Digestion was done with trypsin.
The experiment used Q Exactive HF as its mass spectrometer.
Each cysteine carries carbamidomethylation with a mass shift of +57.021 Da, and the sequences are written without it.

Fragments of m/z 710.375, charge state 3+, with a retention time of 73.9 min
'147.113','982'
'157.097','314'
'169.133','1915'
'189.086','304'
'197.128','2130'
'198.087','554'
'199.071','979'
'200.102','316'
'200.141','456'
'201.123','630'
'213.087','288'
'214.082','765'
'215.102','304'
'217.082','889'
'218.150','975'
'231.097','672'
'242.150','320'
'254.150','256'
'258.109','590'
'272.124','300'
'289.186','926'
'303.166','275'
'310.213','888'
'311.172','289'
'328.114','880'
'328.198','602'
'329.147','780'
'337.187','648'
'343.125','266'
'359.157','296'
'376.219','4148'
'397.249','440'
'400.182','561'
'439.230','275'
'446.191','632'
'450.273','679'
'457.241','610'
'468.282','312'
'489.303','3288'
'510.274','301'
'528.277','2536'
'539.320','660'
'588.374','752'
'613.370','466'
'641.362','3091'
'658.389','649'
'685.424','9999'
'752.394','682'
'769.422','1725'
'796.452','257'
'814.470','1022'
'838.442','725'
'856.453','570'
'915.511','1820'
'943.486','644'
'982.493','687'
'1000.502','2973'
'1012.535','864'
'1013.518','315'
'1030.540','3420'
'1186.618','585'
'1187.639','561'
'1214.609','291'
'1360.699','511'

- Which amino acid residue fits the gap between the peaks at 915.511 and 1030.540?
  Subtraction gives 115.029, which matches the residue mass of aspartate (D) (115.027).

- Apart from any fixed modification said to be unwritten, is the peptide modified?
  No, none.

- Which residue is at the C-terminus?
  The residue is lysine (K).

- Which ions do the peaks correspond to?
  147.113 y1, 218.150 y2, 289.186 y3, 376.219 y4, 489.303 y5, 588.374 y6, 685.424 y7, 814.470 y8, 915.511 y9, 1030.540 y10, 1186.618 y12, 1360.699 y14, 200.141 b2, 328.198 b3, 457.241 b4, 528.277 b5, 641.362 b6, 769.422 b7, 856.453 b8, 943.486 b9, 1000.502 b10, 1214.609 b12, 201.123 y2-NH3, 796.452 y8-H2O, 1012.535 y10-H2O, 1013.518 y10-NH3, 311.172 b3-NH3, 439.230 b4-H2O, 752.394 b7-NH3, 838.442 b8-H2O, 982.493 b10-H2O, 613.370 a6, 157.097 internal-GV, 169.133 internal-PV-CO, 189.086 internal-DT-CO, 197.128 internal-PV, 199.071 internal-DT-H2O, 200.102 internal-AQ, 213.087 internal-TE-H2O, 215.102 internal-VD, 217.082 internal-DT, 231.097 internal-TE, 242.150 internal-LQ, 258.109 internal-QE, 272.124 internal-GVD, 310.213 internal-PVI, 329.147 internal-AQE, 359.157 internal-SGVD, 400.182 internal-AQEA, 468.282 internal-PVISA, 539.320 internal-PVISAA

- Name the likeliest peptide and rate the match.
  KAQEALQSSGVDTEPVISAAK
Est. probability: 0.99

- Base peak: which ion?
  The identity of the m/z 685.424 peak is y7: the last 7 residues (PVISAAK), charge 1+.